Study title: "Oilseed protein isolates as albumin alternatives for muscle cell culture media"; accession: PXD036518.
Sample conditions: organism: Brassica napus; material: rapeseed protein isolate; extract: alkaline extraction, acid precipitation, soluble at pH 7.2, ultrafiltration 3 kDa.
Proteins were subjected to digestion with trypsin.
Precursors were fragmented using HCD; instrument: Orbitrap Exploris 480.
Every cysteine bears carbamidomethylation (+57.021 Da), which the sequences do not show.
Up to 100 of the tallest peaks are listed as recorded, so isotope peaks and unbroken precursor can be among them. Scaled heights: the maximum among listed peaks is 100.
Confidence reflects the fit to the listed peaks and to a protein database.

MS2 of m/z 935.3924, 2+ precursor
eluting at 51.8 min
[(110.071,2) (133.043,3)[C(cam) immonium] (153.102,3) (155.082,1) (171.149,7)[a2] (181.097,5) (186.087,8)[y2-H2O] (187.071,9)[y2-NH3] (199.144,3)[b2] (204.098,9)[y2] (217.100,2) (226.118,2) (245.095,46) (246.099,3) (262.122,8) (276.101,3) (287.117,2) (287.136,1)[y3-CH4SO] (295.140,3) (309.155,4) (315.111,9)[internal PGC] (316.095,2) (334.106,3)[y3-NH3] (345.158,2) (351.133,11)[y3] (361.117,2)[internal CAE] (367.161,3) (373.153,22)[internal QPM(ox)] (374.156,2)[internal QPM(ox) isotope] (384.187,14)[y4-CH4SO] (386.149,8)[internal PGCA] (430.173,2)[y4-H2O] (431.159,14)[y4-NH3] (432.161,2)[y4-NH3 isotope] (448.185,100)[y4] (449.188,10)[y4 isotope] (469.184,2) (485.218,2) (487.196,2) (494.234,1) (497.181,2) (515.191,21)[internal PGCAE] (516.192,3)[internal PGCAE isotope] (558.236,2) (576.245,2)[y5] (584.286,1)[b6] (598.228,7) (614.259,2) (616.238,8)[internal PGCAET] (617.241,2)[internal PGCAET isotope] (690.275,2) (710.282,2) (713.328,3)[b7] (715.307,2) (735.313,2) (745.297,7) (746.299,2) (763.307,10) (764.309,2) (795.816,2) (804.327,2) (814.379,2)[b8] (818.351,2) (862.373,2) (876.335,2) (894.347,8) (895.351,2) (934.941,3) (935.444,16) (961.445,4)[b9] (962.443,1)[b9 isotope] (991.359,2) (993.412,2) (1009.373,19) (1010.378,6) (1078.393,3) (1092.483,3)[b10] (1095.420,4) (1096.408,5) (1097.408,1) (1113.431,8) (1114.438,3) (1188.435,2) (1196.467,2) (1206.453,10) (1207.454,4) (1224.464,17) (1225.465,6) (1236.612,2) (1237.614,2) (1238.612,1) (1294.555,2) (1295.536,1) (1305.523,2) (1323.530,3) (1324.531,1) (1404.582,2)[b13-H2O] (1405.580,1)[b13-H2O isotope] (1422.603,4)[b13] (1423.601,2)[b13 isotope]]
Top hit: VVPGCAETFMDSQPM(ox)QG
Probability correct: 98%
Calculated mass: 1868.7743 Da
Precursor mass error: -2.2 ppm
Bonds covered: 10 of 16
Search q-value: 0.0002
Neutral mass: 1868.770 Da
Termini: one end was not made by the enzyme
Residues whose order the peaks leave open: P3-A6, D11-S12, Q16-G17